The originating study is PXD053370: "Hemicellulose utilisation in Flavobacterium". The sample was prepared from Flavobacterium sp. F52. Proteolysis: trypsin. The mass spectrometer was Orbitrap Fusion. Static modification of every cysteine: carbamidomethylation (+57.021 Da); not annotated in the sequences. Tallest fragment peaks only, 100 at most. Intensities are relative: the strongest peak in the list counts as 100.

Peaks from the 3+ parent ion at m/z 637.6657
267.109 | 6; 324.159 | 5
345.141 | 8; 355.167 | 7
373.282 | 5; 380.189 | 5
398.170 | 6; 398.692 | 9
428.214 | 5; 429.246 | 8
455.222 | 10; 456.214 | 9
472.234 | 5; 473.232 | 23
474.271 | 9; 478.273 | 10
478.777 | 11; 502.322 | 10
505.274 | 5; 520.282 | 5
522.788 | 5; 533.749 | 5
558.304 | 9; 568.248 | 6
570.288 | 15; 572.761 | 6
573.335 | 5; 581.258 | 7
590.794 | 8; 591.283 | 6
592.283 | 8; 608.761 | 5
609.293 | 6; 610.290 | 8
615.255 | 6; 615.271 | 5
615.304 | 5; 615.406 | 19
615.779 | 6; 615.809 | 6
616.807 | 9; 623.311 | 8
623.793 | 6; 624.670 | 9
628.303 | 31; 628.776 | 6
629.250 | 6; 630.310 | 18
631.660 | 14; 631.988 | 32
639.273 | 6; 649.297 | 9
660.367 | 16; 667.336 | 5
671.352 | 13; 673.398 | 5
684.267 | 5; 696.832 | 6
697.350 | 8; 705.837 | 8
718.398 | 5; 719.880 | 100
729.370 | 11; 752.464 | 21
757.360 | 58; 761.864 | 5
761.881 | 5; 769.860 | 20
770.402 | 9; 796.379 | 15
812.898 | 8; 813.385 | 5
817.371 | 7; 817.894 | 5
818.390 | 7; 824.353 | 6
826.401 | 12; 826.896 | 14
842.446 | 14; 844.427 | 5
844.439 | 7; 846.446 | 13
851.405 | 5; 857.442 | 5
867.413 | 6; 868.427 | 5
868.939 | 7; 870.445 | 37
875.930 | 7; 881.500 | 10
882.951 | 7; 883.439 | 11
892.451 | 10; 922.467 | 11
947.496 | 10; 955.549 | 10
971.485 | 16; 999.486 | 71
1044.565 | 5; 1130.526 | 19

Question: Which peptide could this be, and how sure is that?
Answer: KNETPPEAYEHLELLK (99%)

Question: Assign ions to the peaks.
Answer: {"345.141": "internal NET", "373.282": "y3", "380.189": "internal EHL", "398.692": "b7++", "455.222": "b4-H2O", "456.214": "b4-NH3", "473.232": "b4", "502.322": "y4", "522.788": "y8++", "558.304": "y9++", "570.288": "b5", "615.406": "y5", "631.660": "precursor-H2O+++", "631.988": "precursor-NH3+++", "667.336": "b6", "671.352": "y11++", "696.832": "b12-NH3++", "719.880": "y12++", "752.464": "y6", "761.881": "y13-NH3++", "769.860": "b13++", "770.402": "y13++", "796.379": "b7", "817.894": "b14-NH3++", "818.390": "b14-NH3++ isotope", "826.401": "b14++", "826.896": "b14++ isotope", "867.413": "b8", "881.500": "y7", "882.951": "b15++", "883.439": "y15-NH3++", "1044.565": "y8"}

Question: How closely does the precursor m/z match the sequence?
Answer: Referenced to the computed m/z of 637.6668, the error is -1.7 ppm.

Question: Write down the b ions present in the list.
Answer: b4, b5, b6, b7, b8, b13, b14 and b15.

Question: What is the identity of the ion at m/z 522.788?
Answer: The m/z 522.788 peak is y8++, meaning the last 8 residues (YEHLELLK), charge 2+.

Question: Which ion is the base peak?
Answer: What appears at m/z 719.880 is y12++, namely the last 12 residues (PPEAYEHLELLK), charge 2+.